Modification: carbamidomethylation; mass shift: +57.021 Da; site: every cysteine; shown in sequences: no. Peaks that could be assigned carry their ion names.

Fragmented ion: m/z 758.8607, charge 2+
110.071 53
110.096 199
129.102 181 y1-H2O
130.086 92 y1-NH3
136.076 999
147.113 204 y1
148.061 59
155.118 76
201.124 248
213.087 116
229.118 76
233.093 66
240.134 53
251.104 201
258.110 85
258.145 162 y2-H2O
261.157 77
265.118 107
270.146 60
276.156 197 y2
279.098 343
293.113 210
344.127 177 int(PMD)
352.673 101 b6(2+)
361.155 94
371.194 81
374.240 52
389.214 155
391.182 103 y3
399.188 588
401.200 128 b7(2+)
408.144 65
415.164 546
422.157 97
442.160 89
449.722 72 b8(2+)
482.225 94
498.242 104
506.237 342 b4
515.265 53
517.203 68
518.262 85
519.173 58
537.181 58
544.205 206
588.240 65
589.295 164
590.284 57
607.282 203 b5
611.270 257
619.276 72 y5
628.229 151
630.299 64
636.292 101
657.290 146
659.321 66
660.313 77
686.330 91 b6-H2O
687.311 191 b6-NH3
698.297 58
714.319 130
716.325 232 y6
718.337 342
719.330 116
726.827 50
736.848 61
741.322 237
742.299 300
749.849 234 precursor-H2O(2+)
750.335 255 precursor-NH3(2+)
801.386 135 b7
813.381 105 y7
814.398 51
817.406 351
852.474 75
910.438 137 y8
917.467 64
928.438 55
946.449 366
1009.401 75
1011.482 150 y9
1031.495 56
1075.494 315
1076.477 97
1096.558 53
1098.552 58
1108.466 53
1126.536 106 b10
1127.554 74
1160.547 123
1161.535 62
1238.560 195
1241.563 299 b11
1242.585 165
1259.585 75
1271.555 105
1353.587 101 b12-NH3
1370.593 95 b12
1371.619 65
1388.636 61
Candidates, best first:
* RSFDTPPPPMDEK | very high, 99%
Monoisotopic mass: 1515.7028 Da | Share of listed intensity explained: 28% | Neutral mass: 1515.707 Da
Looks chimeric with: YDYEEVEAEGANK (2+), giving 261.157 (y2), 279.098 (b2), 389.214 (y4), 442.160 (b3), 589.295 (y6), 718.337 (y7), 817.406 (y8), 946.449 (y9), 1075.494 (y10), 1238.560 (y11)

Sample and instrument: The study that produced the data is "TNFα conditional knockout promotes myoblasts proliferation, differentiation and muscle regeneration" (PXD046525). The sample was obtained from Mus musculus. Sample details: material: primary myoblasts; genotype: floxed control (Tnf flox); time: 2 days differentiation; extract: cytoplasmic protein fraction. Digested with trypsin. Instrument and fragmentation method: Orbitrap Exploris 480, HCD.